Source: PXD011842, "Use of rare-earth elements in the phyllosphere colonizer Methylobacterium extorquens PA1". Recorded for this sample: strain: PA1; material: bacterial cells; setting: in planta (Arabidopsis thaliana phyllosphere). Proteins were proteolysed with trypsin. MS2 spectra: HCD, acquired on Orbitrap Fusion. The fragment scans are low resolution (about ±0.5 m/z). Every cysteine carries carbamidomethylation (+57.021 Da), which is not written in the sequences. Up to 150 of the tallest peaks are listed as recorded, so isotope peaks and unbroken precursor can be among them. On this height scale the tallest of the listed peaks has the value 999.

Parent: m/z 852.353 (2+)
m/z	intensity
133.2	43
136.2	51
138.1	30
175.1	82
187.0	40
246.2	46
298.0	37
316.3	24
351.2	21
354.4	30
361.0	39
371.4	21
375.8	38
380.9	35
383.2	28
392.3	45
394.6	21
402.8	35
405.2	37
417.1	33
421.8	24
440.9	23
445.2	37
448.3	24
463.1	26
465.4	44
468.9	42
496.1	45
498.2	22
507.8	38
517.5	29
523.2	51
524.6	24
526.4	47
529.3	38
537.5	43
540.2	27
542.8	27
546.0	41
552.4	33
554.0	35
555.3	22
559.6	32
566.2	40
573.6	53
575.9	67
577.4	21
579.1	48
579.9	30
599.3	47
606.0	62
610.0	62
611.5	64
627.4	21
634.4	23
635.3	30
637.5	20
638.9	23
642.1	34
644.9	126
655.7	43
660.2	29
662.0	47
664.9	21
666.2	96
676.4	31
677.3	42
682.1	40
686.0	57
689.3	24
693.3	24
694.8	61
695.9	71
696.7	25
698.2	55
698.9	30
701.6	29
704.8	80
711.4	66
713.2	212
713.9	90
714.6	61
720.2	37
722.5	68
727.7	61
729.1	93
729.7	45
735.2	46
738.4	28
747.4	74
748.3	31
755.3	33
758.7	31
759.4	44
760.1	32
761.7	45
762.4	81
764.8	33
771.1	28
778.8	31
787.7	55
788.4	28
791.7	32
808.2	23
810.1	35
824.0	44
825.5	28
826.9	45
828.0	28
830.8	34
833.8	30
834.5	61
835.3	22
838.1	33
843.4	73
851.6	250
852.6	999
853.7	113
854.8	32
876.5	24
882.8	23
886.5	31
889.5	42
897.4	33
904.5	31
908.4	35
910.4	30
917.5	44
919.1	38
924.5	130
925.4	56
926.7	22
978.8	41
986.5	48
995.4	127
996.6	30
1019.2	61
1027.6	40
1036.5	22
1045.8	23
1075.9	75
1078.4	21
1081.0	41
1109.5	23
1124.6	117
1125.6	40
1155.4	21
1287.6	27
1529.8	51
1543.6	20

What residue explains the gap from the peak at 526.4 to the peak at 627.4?
The gap amounts to 101.0; the matching residue is threonine (T) at residue mass 101.0.

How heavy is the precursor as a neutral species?
The m/z less the proton mass (1.00728), all multiplied by 2, is 1702.691 Da.

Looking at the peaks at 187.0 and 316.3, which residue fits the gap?
Measured gap 129.3 versus residue mass 129.0: a match to glutamate (E).

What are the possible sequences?
GEETYEAHCTSTYR (99%)

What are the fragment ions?
136.2 = immonium Y, 175.1 = y_1, 187.0 = b_2, 316.3 = b_3, 417.1 = b_4, 526.4 = y_4, 627.4 = y_5, 824.0 = y_13^2+, 843.4 = precursor-18^2+, 917.5 = b_8, 924.5 = y_7, 925.4 = y_7 iso1, 995.4 = y_8, 1124.6 = y_9, 1125.6 = y_9 iso1, 1287.6 = y_10

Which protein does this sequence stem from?
DUF4440 domain-containing protein (KEC54_26890, A0AAX3WHF7), residues 84 to 97 (shared; other genes: 2).

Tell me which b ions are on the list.
b2, b3, b4 and b8.

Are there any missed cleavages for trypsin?
Zero missed sites.

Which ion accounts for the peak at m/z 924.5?
It is y_7 at m/z 924.5: the last 7 residues (HCTSTYR), charge 1+.